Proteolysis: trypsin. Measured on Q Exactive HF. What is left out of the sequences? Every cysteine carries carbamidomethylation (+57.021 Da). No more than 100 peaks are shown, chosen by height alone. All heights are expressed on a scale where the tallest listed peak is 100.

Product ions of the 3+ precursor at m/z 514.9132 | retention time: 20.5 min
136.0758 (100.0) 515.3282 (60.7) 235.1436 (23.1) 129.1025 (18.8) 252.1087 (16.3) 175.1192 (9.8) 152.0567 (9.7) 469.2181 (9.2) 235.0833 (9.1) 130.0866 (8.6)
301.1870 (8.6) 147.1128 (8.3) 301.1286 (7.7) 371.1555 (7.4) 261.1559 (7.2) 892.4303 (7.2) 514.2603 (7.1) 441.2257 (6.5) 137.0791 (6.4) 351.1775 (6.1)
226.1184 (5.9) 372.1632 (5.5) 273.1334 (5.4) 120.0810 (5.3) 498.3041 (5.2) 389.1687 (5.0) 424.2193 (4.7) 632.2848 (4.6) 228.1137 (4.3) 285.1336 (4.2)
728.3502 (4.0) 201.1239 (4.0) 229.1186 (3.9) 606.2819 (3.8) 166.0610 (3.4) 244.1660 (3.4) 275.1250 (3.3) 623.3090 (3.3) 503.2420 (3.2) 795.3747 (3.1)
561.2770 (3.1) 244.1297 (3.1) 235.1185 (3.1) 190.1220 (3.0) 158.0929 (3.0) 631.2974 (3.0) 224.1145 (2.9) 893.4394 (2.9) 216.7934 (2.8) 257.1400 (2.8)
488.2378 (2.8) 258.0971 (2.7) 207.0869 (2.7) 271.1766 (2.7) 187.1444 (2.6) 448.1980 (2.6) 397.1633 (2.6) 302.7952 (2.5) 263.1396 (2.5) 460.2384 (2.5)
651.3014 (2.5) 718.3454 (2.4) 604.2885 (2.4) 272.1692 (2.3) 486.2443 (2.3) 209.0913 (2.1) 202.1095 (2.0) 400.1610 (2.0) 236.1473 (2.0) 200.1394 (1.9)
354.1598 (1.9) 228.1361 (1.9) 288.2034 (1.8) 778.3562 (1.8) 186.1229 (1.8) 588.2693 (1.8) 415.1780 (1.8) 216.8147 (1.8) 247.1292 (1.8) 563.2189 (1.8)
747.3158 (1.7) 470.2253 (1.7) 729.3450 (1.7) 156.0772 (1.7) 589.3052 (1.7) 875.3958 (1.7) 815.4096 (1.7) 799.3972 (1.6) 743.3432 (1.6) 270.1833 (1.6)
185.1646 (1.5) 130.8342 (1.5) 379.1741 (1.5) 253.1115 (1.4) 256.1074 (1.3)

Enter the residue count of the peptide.
Its length is 12 residues.

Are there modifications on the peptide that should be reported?
No modification to report.

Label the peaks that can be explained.
* 120.08 = imm F
* 129.10 = y1-H2O
* 130.09 = y1-NH3
* 136.08 = imm Y
* 137.08 = imm Y 13C
* 147.11 = y1
* 224.11 = NH-CO internal
* 235.12 = HP internal
* 235.14 = a2
* 236.15 = a2 13C
* 244.13 = y2-NH3
* 247.13 = HH-CO internal
* 252.11 = NH internal
* 253.11 = NH internal 13C
* 257.14 = FH-CO internal
* 261.16 = y2
* 263.14 = b2
* 273.13 = HY-CO internal
* 275.13 = HH internal
* 285.13 = FH internal
* 301.13 = HY internal
* 351.18 = VNH internal
* 389.17 = NHH internal
* 424.22 = y3
* 448.20 = FHY internal
* 469.22 = HPSF internal
* 470.23 = HPSF internal 13C
* 488.24 = VNHH internal
* 561.28 = y4
* 623.31 = a5
* 632.28 = y10-NH3++
* 651.30 = b5
* 778.36 = y6-NH3
* 795.37 = y6
* 875.40 = y7-NH3
* 892.43 = y7
* 893.44 = y7 13C

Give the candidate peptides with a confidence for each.
YVNHHPSFHYNK, 99%

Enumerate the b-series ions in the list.
b2 and b5.

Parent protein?
Glycosyltransferase (PMI3173, B4F129, Proteus mirabilis), residues 55 to 66.

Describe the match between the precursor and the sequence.
That is an error of +0.9 ppm, since the calculated m/z is 514.9127.

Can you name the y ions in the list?
y1, y2, y3, y4, y6 and y7.